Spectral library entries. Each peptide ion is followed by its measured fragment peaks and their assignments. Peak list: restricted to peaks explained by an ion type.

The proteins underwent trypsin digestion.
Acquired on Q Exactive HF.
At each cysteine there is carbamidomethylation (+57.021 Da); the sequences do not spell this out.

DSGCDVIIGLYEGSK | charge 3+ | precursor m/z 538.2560
129.102 55 y1-H2O
130.086 21 y1-NH3
133.043 17 C(cam) immonium
136.076 100 Y immonium
143.118 26 int. IG-CO
147.113 40 y1
171.112 20 int. IG
175.071 12 a2
242.078 16 b3-H2O
291.166 45 y3
293.112 13 int. YE
333.085 23 int. GCD
402.194 16 y4-H2O
420.117 18 b4
420.208 28 y4
535.141 19 b5
583.271 41 y5
634.211 23 b6
696.353 14 y6
753.376 77 y7
866.461 20 y8
Confidence in the match: 99%

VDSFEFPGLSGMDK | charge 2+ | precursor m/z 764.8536
120.081 72 F immonium
129.102 27 y1-H2O
130.087 15 y1-NH3
147.112 24 y1
187.107 22 a2
215.103 38 b2
268.164 15 int. PGL
284.124 22 b3-H2O
302.133 22 b3
450.201 16 y4
537.231 29 y5
707.339 17 y7
804.392 100 y8
951.457 37 y9
Confidence in the match: 99%

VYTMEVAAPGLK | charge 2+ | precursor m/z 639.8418
104.053 8 M immonium
129.102 17 y1-H2O
130.086 7 y1-NH3
136.076 100 Y immonium
147.112 14 y1
155.081 9 int. PG
171.112 7 int. VA
205.100 14 int. TM-CO
233.095 12 int. TM
235.144 60 a2
261.090 7 int. ME
263.138 28 b2
265.117 8 int. YT
268.165 12 int. PGL
346.175 8 b3-H2O
362.140 8 int. TME
364.187 12 b3
414.270 91 y4
485.307 19 y5
556.346 16 y6
655.413 15 y7
784.455 19 y8
915.493 10 y9
1016.543 13 y10
Confidence in the match: 99%

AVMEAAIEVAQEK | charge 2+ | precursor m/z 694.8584
101.071 12 Q immonium
104.053 70 M immonium
129.102 49 y1-H2O
143.118 100 a2
147.113 25 y1
171.113 74 b2
201.122 10 int. EV-CO
229.116 9 int. EV
233.094 27 int. ME-CO
256.164 7 int. AAI
258.147 7 y2-H2O
261.089 38 int. ME
272.123 10 int. EAA
276.157 8 y2
300.154 7 int. EVA
302.150 11 b3
329.143 8 int. AQE
332.126 36 int. MEA
386.204 10 y3-H2O
387.187 12 y3-NH3
403.162 22 int. MEAA
404.213 13 y3
431.199 7 b4
475.249 63 y4
574.314 26 y5
703.356 45 y6
816.440 33 y7
887.476 37 y8
958.519 41 y9
1087.554 11 y10
Confidence in the match: 99%

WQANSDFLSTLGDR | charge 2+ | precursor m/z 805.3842
120.081 17 F immonium
159.091 100 W immonium
175.119 35 y1
186.088 4 int. AN
215.139 4 int. TL
287.150 5 a2
298.118 43 b2-NH3
315.144 29 b2
347.167 12 y3
369.154 4 b3-NH3
386.181 9 b3
460.250 7 y4
561.298 10 y5
648.330 27 y6
703.344 4 y13-H2O++
761.416 19 y7
908.482 32 y8
1023.509 14 y9
1110.539 16 y10
1207.558 5 y11-NH3
1224.582 20 y11
1277.612 4 y12-H2O
1278.590 8 y12-NH3
1295.621 56 y12
1406.655 14 y13-NH3
Confidence in the match: 99%

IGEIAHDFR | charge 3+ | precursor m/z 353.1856
84.045 3 E-H2O immonium
86.097 100 L/I immonium
102.055 4 E immonium
110.072 5 H immonium
120.081 15 F immonium
159.076 4 int. GE-CO
175.119 5 y1
187.071 6 int. GE
209.103 2 int. AH
253.093 2 int. HD
287.641 8 y4++
300.156 3 b3
322.187 21 y2
323.155 6 y5++
324.132 1 int. AHD
437.216 4 y3
574.271 5 y4
645.310 10 y5
758.394 3 y6
Confidence in the match: 99%